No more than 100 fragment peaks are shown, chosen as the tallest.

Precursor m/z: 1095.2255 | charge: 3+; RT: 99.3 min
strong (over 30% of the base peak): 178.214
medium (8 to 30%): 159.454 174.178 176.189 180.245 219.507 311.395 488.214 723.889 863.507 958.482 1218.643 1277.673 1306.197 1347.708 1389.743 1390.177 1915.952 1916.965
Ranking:
1. (ac)-ATFSGPAGPILSLNPQEDVEFQK(gg)EVAQVR (60%)
2. another sequence or form (40%)
Precursor neutral mass: 3282.655 Da
Peak annotations: y24++ = 1389.743, b5-H2O+ = 488.214, y15+ 13C = 1916.965, y15++ = 958.482, y10+ = 1347.708, y15+ = 1915.952, y11++ = 723.889

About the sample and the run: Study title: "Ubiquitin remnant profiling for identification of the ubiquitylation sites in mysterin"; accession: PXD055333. The sample was sourced from Homo sapiens. Sample details: strain: HEK293T; material: cells; genotype: mysterin wild type overexpression; extract: K-ε-GG ubiquitin remnant peptide enrichment. The protein sample was treated with trypsin for digestion. Data were collected with HCD fragmentation on Orbitrap Fusion Lumos.